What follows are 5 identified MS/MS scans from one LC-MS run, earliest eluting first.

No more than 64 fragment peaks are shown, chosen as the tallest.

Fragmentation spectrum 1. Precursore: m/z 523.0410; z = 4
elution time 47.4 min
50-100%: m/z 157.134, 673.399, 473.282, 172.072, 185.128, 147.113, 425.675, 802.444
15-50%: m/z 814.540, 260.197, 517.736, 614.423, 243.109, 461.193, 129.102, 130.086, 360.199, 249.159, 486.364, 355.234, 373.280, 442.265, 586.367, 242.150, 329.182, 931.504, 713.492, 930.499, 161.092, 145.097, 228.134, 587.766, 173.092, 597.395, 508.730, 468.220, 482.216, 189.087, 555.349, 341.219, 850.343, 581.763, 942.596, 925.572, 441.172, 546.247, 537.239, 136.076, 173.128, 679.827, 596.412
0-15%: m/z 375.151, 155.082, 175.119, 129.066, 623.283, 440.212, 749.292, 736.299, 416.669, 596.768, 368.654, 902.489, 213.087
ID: LATSTDHGHNLQTVQLLIK (99%)
Chemical formula: C91H153N27O29
Share of listed intensity explained: 47%
From protein: Spectrin beta chain, non-erythrocytic 1 (SPTBN1, Q01082)
Precursor neutral mass: 2088.135 Da
Identified fragments: 129.102: y1-H2O, 130.086: y1-NH3, 147.113: y1, 157.134: a2, 185.128: b2, 260.197: y2, 329.182: int. QTV, 341.219: int. VQL, 355.234: int. QLL, 373.280: y3, 441.172: int. STDH, 442.265: int. LQTV, 486.364: y4, 508.730: b10-H2O++, 517.736: b10++, 597.395: y5-NH3, 614.423: y5, 673.399: y12-H2O++, 679.827: b13-H2O++, 713.492: y6, 814.540: y7, 902.489: y16++, 925.572: y8-NH3, 942.596: y8

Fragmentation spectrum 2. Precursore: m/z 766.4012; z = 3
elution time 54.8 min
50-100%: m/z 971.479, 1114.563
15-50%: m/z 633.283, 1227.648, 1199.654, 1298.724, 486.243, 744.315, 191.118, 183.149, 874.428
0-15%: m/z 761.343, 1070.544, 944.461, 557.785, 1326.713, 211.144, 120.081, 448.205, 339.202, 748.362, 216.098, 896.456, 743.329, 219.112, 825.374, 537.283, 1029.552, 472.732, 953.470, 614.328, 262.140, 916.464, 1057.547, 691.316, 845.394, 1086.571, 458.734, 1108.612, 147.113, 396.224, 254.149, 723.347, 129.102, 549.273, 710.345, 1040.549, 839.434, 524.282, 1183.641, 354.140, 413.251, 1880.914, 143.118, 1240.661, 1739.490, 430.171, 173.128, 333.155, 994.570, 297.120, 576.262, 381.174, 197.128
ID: AFNSDRPGVLGIVPLQGQGEDK (99%)
Chemical formula: C100H161N29O33
Share of listed intensity explained: 86%
From protein: Coronin-7 (CORO7, P57737)
Precursor neutral mass: 2296.182 Da
Identified fragments: 120.081: imm. F, 129.102: y1-H2O, 147.113: y1, 183.149: int. PL-CO, 191.118: a2, 197.128: int. VP, 211.144: int. PL, 219.112: b2, 254.149: int. PGV, 262.140: y2, 333.155: b3, 339.202: int. PLQ, 381.174: y7++, 396.224: int. PLQG, 448.205: y4, 472.732: b9++, 486.243: y9++, 524.282: int. PLQGQ, 549.273: b11-NH3++, 557.785: b11++, 576.262: y5, 614.328: b12++, 633.283: y6, 691.316: b6, 743.329: y7-H2O, 744.315: y7-NH3, 761.343: y7, 845.394: b8, 874.428: y8, 916.464: a9, 944.461: b9, 953.470: y9-H2O, 971.479: y9, 1029.552: a10, 1057.547: b10, 1070.544: y10, 1086.571: a11, 1114.563: b11, 1183.641: y11, 1199.654: a12, 1227.648: b12, 1240.661: y12, 1298.724: a13, 1326.713: b13

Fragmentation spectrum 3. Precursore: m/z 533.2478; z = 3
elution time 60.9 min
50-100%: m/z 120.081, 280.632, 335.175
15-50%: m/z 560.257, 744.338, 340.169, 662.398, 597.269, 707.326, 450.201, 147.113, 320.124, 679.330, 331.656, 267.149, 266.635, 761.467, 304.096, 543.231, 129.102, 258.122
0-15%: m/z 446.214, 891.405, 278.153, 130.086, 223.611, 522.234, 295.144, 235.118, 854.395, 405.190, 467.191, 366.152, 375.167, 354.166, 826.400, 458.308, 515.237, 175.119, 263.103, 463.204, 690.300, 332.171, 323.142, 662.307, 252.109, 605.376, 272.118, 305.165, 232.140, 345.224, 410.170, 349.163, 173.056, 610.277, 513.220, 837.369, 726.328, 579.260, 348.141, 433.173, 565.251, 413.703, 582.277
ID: PPHNNFFFFDGMK (99%)
Chemical formula: C77H100N18O18S
Share of listed intensity explained: 74%
From protein: SUMO-activating enzyme subunit 1 (SAE1, Q9UBE0)
Precursor neutral mass: 1596.722 Da
Identified fragments: 120.081: imm. F, 129.102: y1-H2O, 130.086: y1-NH3, 147.113: y1, 173.056: int. DG, 223.611: b4++, 235.118: int. PH, 252.109: int. HN, 263.103: int. FD, 267.149: int. FF-CO, 272.118: b5-NH3++, 278.153: y2, 280.632: b5++, 295.144: int. FF, 304.096: int. DGM, 320.124: int. FDG, 332.171: b3, 335.175: y3, 349.163: int. PHN, 354.166: b6++, 366.152: int. HNN, 410.170: int. FFD, 433.173: y4-NH3, 446.214: b4, 450.201: y4, 463.204: int. PHNN, 467.191: int. FFDG, 513.220: int. HNNF, 543.231: b5-NH3, 560.257: b5, 579.260: y5-H2O, 597.269: y5, 610.277: int. PHNNF, 679.330: a6, 690.300: b6-NH3, 707.326: b6, 726.328: y6-H2O, 744.338: y6, 826.400: a7, 837.369: b7-NH3, 854.395: b7, 891.405: y7

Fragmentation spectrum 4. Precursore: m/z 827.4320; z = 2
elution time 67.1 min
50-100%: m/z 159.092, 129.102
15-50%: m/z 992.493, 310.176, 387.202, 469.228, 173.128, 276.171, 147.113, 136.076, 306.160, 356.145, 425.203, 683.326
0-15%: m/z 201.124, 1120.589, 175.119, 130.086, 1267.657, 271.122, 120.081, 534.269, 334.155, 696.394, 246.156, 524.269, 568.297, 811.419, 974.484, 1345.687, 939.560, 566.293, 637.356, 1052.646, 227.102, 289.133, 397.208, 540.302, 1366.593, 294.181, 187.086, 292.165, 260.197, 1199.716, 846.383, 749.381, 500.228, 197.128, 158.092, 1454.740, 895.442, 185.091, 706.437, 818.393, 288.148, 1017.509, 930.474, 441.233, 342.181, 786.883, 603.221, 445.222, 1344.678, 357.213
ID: SLWFKPEELVDYK (99%)
Chemical formula: C80H116N16O22
Share of listed intensity explained: 77%
From protein: Nucleoside diphosphate kinase B (NME2, P22392)
Precursor neutral mass: 1652.849 Da
Identified fragments: 120.081: imm. F, 129.102: y1-H2O, 130.086: y1-NH3, 136.076: imm. Y, 147.113: y1, 159.092: imm. W, 173.128: a2, 201.124: b2, 227.102: int. PE, 276.171: int. FK, 292.165: y2-H2O, 306.160: int. WF-CO, 310.176: y2, 334.155: int. WF, 356.145: int. PEE, 387.202: b3, 425.203: y3, 469.228: int. PEEL, 524.269: y4, 534.269: b4, 568.297: int. PEELV, 637.356: y5, 683.326: int. PEELVD, 895.442: y7, 974.484: y8-H2O, 992.493: y8, 1017.509: b8, 1120.589: y9, 1267.657: y10, 1344.678: b11

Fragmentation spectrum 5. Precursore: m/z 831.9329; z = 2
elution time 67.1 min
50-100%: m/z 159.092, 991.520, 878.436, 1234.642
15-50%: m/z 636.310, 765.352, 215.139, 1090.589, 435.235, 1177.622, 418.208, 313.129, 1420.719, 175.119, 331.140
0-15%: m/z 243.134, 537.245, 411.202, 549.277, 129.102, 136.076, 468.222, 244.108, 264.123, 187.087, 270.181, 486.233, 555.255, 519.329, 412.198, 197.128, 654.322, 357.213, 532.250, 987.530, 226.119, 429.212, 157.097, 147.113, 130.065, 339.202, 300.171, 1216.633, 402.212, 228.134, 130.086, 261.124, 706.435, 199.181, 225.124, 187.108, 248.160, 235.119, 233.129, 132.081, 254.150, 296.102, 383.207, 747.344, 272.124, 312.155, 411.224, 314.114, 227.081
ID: ELWGSVLLESNPYR (90%)
Chemical formula: C76H115N19O23
Share of listed intensity explained: 82%
From protein: Clathrin heavy chain 1 (CLTC, Q00610)
Precursor neutral mass: 1661.851 Da
Identified fragments: 136.076: imm. Y, 159.092: imm. W, 175.119: y1, 187.108: int. SV, 215.139: a2, 225.124: b2-H2O, 233.129: int. PY-CO, 243.134: b2, 244.108: int. WG, 261.124: int. PY, 300.171: int. LW, 313.129: int. WGS-H2O, 331.140: int. WGS, 357.213: int. GSVL, 411.202: b3-H2O, 418.208: y3-NH3, 429.212: b3, 435.235: y3, 468.222: b4-H2O, 486.233: b4, 532.250: y4-NH3, 549.277: y4, 555.255: b5-H2O, 636.310: y5, 654.322: b6-H2O, 747.344: y6-H2O, 765.352: y6, 878.436: y7, 991.520: y8, 1090.589: y9, 1177.622: y10, 1216.633: y11-H2O, 1234.642: y11, 1420.719: y12

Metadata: The sample was obtained from Homo sapiens. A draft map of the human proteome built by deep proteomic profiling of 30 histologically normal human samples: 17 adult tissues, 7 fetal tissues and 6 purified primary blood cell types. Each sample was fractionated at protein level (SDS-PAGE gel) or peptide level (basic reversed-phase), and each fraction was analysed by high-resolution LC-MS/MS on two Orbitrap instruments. Experimental condition: clinical group: histologically normal; time: adult; material: CD4+ T cells; extract: basic reversed-phase peptide fractionation; method: basic reversed-phase fractionation, LTQ Orbitrap Elite; fraction: 15. Method used for fragmentation: HCD.